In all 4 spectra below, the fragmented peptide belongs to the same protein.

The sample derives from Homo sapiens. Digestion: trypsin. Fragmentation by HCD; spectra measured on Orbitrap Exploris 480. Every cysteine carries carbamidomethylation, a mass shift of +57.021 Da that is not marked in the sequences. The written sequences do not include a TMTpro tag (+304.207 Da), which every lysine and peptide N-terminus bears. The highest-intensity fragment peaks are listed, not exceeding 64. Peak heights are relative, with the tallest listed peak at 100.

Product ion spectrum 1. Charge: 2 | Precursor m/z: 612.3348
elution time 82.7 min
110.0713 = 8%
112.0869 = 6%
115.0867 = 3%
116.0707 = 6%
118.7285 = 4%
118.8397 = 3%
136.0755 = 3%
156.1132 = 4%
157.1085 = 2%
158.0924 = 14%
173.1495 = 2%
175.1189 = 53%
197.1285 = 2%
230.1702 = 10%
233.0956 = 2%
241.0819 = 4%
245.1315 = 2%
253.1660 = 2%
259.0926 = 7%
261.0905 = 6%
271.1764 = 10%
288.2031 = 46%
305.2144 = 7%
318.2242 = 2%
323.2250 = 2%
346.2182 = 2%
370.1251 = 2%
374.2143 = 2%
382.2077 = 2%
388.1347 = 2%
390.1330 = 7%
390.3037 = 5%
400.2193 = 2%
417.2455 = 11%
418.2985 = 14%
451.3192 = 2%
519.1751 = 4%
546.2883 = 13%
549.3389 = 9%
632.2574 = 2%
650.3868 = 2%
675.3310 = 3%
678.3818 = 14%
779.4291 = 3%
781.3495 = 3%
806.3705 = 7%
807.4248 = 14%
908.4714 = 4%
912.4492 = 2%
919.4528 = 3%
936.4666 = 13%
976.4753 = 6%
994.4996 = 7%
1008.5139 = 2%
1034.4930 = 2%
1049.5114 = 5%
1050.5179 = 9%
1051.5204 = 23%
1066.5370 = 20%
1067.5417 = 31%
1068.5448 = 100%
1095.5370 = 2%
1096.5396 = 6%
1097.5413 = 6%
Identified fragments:
112.0869 → imm. R-NH3
157.1085 → y1-H2O
158.0924 → y1-NH3
175.1189 → y1
233.0956 → internal ME-CO
241.0819 → internal EE-H2O
259.0926 → internal EE
261.0905 → internal ME
271.1764 → y2-NH3
288.2031 → y2
305.2144 → whole tag
370.1251 → internal EEE-H2O
388.1347 → internal EEE
390.1330 → internal MEE
390.3037 → a1
400.2193 → y3-NH3
417.2455 → y3
418.2985 → b1
519.1751 → internal MEEE
546.2883 → y4
549.3389 → b2
650.3868 → a3
675.3310 → y5
678.3818 → b3
779.4291 → a4
806.3705 → y6
807.4248 → b4
908.4714 → a5
936.4666 → b5
Possible peptides:
1) LMEEELR (near certain)

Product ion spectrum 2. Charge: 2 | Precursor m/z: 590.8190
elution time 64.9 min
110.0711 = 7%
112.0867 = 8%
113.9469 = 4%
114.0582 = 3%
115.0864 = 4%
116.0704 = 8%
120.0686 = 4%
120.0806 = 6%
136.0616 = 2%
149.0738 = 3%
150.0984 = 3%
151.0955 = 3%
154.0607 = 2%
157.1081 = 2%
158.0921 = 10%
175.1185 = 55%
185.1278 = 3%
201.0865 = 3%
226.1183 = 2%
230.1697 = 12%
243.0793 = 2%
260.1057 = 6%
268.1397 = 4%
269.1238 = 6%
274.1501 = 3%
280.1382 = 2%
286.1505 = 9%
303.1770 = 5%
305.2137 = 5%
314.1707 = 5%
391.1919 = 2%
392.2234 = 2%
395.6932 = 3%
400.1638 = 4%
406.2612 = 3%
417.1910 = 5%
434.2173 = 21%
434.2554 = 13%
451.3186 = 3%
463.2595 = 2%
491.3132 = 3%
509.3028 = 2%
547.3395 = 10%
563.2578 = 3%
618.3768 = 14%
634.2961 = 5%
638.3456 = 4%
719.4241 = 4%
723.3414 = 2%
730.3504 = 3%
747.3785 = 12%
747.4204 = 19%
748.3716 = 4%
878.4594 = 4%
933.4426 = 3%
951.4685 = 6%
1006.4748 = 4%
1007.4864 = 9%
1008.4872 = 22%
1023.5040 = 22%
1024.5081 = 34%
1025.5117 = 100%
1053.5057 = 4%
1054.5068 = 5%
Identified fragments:
112.0867 → imm. R-NH3
157.1081 → y1-H2O
158.0921 → y1-NH3
175.1185 → y1
286.1505 → y2-NH3
303.1770 → y2
305.2137 → whole tag
314.1707 → internal LAE
406.2612 → a1
417.1910 → y3-NH3
434.2173 → y3
434.2554 → b1
547.3395 → b2
563.2578 → y4
618.3768 → b3
634.2961 → y5
719.4241 → a4
730.3504 → y6-NH3
747.3785 → y6
747.4204 → b4
878.4594 → b5
Possible peptides:
1) ELAEMQR (near certain)

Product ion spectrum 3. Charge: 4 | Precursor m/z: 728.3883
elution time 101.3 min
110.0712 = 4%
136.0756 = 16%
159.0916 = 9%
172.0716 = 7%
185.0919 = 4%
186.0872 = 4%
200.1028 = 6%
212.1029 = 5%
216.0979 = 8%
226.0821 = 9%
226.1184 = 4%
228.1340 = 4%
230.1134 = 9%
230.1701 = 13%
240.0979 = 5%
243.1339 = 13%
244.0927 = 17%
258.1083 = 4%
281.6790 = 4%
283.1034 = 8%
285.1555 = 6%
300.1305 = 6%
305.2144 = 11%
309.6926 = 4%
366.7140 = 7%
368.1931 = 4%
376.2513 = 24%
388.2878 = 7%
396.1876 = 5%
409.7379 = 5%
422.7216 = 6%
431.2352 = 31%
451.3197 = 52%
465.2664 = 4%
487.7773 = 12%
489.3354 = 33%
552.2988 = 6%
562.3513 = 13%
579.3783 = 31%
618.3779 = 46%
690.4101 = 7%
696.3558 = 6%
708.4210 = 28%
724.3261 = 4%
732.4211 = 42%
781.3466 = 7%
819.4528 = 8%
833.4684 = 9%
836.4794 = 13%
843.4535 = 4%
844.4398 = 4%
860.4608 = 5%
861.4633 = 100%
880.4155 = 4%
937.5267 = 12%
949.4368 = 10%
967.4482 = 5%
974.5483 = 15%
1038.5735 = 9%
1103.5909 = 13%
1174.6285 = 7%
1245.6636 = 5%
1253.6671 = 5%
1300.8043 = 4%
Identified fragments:
172.0716 → internal GN
186.0872 → internal QG
200.1028 → internal AQ
212.1029 → internal QT-H2O
216.0979 → internal SQ
226.0821 → internal EN-H2O
228.1340 → internal NL
230.1134 → internal QT
240.0979 → internal QE-H2O
243.1339 → internal LE
244.0927 → internal EN
258.1083 → internal QE
281.6790 → y2-NH3 2+
285.1555 → internal GNL
300.1305 → internal QGN
305.2144 → whole tag
376.2513 → b1
409.7379 → y4-H2O 2+
451.3197 → y1
489.3354 → b2
562.3513 → y2-NH3
579.3783 → y2
618.3779 → b3
690.4101 → y3-H2O
708.4210 → y3
732.4211 → b4
819.4528 → y4-NH3
833.4684 → a5
836.4794 → y4
843.4535 → b5-H2O
844.4398 → b5-NH3
861.4633 → b5
937.5267 → y5
974.5483 → b6
1038.5735 → y6
1103.5909 → b7
1174.6285 → b8
1245.6636 → b9
1253.6671 → y8
Possible peptides:
1) ALENELEAAQGNLSQTTQEQK (near certain)

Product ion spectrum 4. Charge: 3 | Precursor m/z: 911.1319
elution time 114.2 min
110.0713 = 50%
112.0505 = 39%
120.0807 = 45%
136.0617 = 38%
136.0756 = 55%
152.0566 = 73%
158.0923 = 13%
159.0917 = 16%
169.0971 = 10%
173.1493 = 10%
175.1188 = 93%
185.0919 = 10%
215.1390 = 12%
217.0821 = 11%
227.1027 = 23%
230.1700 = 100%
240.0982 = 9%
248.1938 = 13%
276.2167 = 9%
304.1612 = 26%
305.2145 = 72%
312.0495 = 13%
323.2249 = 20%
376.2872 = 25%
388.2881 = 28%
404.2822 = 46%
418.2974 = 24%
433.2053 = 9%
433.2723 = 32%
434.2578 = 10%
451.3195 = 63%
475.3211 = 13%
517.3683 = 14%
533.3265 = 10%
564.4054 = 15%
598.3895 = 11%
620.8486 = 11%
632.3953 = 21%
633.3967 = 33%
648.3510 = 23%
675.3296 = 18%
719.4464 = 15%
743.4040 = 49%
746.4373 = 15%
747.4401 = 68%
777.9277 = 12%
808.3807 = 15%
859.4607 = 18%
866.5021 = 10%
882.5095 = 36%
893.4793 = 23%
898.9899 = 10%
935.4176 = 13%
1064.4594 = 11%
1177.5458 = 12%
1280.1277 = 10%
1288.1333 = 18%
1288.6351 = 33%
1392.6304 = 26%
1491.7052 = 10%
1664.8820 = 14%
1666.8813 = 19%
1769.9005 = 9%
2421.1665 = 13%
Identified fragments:
158.0923 → y1-NH3
175.1188 → y1
304.1612 → y2
305.2145 → whole tag
433.2053 → y3
433.2723 → b1
620.8486 → b5 2+
675.3296 → y5
777.9277 → b8 2+
808.3807 → b4
898.9899 → b10 2+
935.4176 → y7
1064.4594 → y8
1177.5458 → y9
1392.6304 → y11
1491.7052 → y12
Possible peptides:
1) QMEDKVSQLEMELEEER (near certain)

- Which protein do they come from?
  Cingulin-like protein 1 (CGNL1, Q0VF96).

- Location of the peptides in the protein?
  ALENELEAAQGNLSQTTQEQK (896-916), ELAEMQR (985-991), LMEEELR (1016-1022), QMEDKVSQLEMELEEER (1065-1081).

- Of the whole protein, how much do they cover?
  The peptides cover 52 of the 1302 residues, i.e. 4%.